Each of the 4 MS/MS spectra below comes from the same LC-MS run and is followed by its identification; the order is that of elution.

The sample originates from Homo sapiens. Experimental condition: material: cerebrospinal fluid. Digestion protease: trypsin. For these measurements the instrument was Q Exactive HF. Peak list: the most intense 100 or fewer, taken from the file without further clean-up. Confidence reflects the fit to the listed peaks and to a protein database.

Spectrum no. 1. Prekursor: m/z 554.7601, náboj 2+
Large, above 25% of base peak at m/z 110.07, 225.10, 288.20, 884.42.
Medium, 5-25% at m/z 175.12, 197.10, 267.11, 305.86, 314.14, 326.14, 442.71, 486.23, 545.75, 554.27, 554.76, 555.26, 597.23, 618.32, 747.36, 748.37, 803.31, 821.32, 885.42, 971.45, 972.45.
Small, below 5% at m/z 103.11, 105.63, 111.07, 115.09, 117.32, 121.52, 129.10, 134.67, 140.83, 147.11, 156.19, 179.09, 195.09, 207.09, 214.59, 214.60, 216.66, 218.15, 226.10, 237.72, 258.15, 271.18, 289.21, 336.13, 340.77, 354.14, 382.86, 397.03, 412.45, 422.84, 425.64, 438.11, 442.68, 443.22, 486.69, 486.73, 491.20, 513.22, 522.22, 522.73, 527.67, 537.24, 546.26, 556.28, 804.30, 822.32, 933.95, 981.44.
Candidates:
1. HSHESQDLR - 0.99
PTMs: none; Precursor mass error: -0.1 ppm; Backbone bonds with an ion: 6 of 8; Residues whose order the peaks leave open: S5-D7
Fragment matches:
288.20 → y2
110.07 → immonium H
225.10 → b2
884.42 → y7
971.45 → y8
747.36 → y6
618.32 → y5
821.32 → b7
175.12 → y1
545.75 → precursor-H2O++
486.23 → y8++
555.26 → precursor++ M+1
972.45 → y8 M+1
885.42 → y7 M+1
554.76 → precursor++
803.31 → b7-H2O
197.10 → a2
442.71 → y7++
267.11 → internal-HE
748.37 → y6 M+1
207.09 → b2-H2O
289.21 → y2 M+1
354.14 → internal-SHE
271.18 → y2-NH3
226.10 → b2 M+1
111.07 → immonium H M+1
486.73 → y8++ M+1
804.30 → b7-H2O M+1
443.22 → y7++ M+1
822.32 → b7 M+1
491.20 → b4
336.13 → internal-SHE-H2O

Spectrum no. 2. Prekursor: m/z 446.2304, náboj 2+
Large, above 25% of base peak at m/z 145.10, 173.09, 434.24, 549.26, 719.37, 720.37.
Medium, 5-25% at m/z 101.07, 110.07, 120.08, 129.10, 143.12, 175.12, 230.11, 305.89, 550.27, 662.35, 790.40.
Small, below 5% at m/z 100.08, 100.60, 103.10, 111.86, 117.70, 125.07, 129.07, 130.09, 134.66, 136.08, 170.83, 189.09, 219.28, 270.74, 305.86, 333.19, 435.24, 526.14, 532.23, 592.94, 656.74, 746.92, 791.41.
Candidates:
1. TAGLDTSAR - 0.99
PTMs: none; Precursor mass error: +0.5 ppm; Backbone bonds with an ion: 7 of 8; Residues whose order the peaks leave open: S7-A8
Fragment matches:
145.10 → a2
719.37 → y7
173.09 → b2
549.26 → y5
434.24 → y4
720.37 → y7 M+1
230.11 → b3
101.07 → internal-AG-CO
175.12 → y1
790.40 → y8
662.35 → y6
550.27 → y5 M+1
791.41 → y8 M+1
333.19 → y3
189.09 → internal-TS
129.07 → internal-AG
532.23 → y5-NH3
435.24 → y4 M+1

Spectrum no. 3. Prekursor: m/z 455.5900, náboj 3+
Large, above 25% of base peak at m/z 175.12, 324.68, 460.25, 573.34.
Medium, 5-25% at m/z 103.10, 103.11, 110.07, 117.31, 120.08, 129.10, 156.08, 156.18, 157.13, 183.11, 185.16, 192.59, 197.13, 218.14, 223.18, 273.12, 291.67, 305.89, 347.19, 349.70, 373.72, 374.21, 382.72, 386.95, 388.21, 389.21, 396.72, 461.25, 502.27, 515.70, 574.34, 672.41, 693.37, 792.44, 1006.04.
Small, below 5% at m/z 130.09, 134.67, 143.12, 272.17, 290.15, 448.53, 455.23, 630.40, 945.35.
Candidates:
1. GKHELQVLAVDR - 0.90
PTMs: none; Precursor mass error: -6.6 ppm; Backbone bonds with an ion: 6 of 11; Residues whose order the peaks leave open: G1-Q6
Fragment matches:
460.25 → y4
573.34 → y5
175.12 → y1
389.21 → y3
672.41 → y6
273.12 → y2-NH3
347.19 → b6++
461.25 → y4 M+1
110.07 → immonium H
693.37 → b6
792.44 → b7
388.21 → b7-NH3++
396.72 → b7++
574.34 → y5 M+1
290.15 → y2

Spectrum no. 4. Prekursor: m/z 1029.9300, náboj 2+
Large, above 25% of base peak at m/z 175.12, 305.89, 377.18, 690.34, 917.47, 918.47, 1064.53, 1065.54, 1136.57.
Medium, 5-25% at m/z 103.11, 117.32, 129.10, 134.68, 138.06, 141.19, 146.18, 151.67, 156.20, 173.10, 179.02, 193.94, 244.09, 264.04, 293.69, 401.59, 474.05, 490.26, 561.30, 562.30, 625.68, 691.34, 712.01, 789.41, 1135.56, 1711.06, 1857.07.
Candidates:
1. DQGSCGSCWAFGAVEAISDR - 0.90
Fragment matches:
917.47 → y9
1064.53 → y10
918.47 → y9 M+1
175.12 → y1
377.18 → y3
690.34 → y6
691.34 → y6 M+1
561.30 → y5
789.41 → y7
244.09 → b2
490.26 → y4
1135.56 → y11
562.30 → y5 M+1